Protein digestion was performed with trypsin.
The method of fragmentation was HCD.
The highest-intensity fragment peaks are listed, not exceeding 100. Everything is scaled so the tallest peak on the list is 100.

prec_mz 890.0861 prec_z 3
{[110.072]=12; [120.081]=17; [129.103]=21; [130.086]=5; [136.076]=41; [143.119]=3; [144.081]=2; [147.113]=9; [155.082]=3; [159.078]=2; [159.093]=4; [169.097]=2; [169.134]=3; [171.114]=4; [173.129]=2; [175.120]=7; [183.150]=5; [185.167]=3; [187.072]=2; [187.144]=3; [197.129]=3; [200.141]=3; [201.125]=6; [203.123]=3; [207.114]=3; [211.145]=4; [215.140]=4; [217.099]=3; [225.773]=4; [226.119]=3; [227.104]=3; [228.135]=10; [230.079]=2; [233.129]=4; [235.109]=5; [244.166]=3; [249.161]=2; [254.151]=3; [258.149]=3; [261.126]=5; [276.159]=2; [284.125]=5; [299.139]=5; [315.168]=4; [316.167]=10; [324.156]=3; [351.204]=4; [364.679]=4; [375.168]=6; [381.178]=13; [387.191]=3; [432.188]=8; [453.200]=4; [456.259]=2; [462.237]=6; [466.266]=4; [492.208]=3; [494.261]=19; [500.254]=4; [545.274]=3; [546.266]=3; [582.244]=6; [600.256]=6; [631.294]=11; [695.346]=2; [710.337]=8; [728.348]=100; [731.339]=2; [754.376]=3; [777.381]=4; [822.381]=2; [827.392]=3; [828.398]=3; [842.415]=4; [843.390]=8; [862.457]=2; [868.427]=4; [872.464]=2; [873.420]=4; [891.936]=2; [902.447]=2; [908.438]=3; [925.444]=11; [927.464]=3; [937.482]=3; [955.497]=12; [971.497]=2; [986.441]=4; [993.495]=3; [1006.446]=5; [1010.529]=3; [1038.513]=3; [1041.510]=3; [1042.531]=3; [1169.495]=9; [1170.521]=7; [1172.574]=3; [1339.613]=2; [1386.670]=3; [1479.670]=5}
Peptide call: FSVQPPGEIPYNGIYYDPPEEEK
Match probability: 0.99
Formula: C124H174N26O40
Precursor error: -0.6 ppm
Backbone bonds with an ion: 13 of 22
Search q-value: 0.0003
Residues the ladder does not order: F1-S2, V3-Q4, P5-E8, P10-N12, P19-E21
Peak identities:
147.11: y1
276.16: y2
631.29: y5
728.35: y6
364.68: y6²⁺
843.39: y7
1006.45: y8
1169.50: y9
1339.61: y11
235.11: b2
462.24: b4
842.42: b8
955.50: b9
1386.67: b13
129.10: y1-H2O
130.09: y1-NH3
258.15: y2-H2O
387.19: y3-H2O
710.34: y6-H2O
217.10: b2-H2O
316.17: b3-H2O
695.35: b7-H2O
937.48: b9-H2O
207.11: a2
143.12: int. GI-CO
155.08: int. PG
159.08: int. GE-CO
171.11: int. GI
183.15: int. IP-CO
187.07: int. GE
200.14: int. VQ-CO
211.15: int. IP
226.12: int. QP
227.10: int. PE
228.14: int. VQ
233.13: int. PY-CO
261.13: int. PY
284.13: int. PGE
315.17: int. SVQ
324.16: int. PPE
375.17: int. PYN
381.18: int. PPGE
432.19: int. PYNG
453.20: int. PPEE
494.26: int. PPGEI
545.27: int. PYNGI
582.24: int. PPEEE
120.08: imm(F)
136.08: imm(Y)